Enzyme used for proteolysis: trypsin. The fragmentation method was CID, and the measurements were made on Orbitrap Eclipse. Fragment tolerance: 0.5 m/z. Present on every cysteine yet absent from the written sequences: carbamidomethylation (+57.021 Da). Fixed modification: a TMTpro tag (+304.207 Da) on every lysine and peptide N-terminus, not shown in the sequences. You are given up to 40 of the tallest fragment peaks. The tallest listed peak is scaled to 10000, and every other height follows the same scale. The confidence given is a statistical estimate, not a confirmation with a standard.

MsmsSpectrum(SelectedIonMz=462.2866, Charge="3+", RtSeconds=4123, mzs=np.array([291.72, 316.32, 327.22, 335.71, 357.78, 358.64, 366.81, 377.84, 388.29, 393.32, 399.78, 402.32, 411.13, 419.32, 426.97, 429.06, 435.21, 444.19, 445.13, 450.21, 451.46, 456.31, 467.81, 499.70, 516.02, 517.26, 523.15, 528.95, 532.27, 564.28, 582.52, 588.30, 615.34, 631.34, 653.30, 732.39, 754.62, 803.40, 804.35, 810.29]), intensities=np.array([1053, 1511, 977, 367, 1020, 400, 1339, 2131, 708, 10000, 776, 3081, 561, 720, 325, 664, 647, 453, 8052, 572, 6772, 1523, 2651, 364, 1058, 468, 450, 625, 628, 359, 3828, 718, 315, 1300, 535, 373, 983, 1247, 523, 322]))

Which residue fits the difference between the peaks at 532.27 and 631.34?
Between the peaks lies a gap of 99.07, matching valine (V), for which the residue mass is 99.07.

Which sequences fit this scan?
NIVTAMK
Match confidence: 0.99
Other contenders: none close

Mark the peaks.
451.46  y1
582.52  y2
291.72  y2^2
327.22  y3^2
754.62  y4
377.84  y4^2
419.32  b1
532.27  b2
631.34  b3
316.32  b3^2
732.39  b4
366.81  b4^2
803.40  b5
402.32  b5^2
467.81  b6^2
357.78  b4-H2O^2
393.32  b5-H2O^2
456.31  prec-H2O^3
804.35  b5+i

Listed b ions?
b1, b2, b3, b4, b5 and b6.

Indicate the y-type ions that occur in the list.
y1, y2, y3 and y4.